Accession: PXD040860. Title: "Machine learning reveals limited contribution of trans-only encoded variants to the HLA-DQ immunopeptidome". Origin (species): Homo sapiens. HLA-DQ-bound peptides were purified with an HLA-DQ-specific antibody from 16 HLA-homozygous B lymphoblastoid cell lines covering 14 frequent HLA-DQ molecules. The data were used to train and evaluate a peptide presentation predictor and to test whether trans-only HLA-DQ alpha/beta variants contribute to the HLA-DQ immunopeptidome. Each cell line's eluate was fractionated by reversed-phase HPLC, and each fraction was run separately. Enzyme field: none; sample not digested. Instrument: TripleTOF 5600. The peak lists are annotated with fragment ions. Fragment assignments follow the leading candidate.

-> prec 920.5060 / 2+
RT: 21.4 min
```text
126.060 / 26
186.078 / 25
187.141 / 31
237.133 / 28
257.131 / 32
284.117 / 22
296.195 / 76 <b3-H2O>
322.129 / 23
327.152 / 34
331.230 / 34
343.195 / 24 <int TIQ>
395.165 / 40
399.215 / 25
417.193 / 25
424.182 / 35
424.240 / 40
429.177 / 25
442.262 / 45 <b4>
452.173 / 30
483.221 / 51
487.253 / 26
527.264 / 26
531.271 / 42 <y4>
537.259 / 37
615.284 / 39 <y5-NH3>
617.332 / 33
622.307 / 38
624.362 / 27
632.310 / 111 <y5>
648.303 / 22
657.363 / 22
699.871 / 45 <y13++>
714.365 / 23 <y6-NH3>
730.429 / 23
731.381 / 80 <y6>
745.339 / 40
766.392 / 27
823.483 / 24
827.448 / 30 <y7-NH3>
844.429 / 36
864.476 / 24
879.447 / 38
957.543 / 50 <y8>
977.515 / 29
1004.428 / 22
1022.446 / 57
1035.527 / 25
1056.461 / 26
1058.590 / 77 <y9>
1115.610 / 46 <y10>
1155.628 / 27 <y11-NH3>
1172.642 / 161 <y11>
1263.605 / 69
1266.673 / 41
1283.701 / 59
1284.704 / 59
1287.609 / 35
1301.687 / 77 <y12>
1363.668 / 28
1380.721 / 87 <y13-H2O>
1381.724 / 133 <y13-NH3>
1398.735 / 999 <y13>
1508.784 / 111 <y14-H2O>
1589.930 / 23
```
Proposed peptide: VTIQPEGGTIIVTQNRN (90%)
Mods: none
Calculated mass: 1838.9850 Da
Mass error: +6.7 ppm
Cleavages seen: 9 of 16
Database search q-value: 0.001
Protein: SLAM family member 7 (SLAMF7, Q9NQ25)
Protein's organism: Homo sapiens
Neutral mass: 1838.997 Da
Residues the ladder does not order: V1-Q4, Q14-N17